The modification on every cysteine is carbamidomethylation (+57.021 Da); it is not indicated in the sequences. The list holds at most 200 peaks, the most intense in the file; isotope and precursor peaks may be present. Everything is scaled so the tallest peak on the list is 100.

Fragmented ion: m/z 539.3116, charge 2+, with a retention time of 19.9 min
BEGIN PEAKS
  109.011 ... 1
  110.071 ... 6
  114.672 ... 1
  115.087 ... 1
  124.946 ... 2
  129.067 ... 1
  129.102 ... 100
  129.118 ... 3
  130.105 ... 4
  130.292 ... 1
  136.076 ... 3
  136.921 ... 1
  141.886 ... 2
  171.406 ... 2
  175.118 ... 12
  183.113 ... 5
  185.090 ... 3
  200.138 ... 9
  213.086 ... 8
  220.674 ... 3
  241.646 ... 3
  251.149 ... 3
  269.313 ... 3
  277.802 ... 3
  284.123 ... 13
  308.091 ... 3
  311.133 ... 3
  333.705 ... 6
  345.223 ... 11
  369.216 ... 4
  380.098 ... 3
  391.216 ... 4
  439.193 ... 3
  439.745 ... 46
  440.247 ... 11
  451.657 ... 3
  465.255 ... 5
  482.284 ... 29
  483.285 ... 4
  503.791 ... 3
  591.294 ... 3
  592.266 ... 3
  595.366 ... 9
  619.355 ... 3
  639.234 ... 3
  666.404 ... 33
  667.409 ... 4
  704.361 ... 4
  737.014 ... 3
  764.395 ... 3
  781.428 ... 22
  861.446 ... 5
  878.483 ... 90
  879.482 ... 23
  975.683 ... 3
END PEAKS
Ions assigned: 878.483 (y8), 439.745 (y8(2+)), 666.404 (y6), 482.284 (y4), 879.482 (y8+i), 781.428 (y7), 284.123 (internal PDA), 175.118 (y1), 345.223 (y3), 440.247 (y8(2+)+i), 200.138 (b2), 595.366 (y5), 213.086 (internal PD), 333.705 (y6(2+)), 110.071 (H immonium), 183.113 (b2-NH3), 465.255 (y4-NH3), 861.446 (y8-NH3), 667.409 (y6+i), 483.285 (y4+i), 391.216 (y7(2+)), 503.791 (y9(2+)), 185.090 (internal PD-CO), 764.395 (y7-NH3), 251.149 (internal LH)
Proposed sequence: AKPDALHGLR [very strong]
Elemental formula: C47H80N16O13
Calculated mass: 1076.6091 Da
Precursor error: -0.4 ppm
Observed mass: 1076.609 Da
Order taken from the database: G8-L9

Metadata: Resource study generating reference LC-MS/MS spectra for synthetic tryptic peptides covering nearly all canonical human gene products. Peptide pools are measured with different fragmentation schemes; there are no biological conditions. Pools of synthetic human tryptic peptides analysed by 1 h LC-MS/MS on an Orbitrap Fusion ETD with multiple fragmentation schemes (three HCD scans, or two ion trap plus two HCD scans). Sample details: run type: standard. Fragmentation: HCD. No biological sample was used; the peptides were synthesised.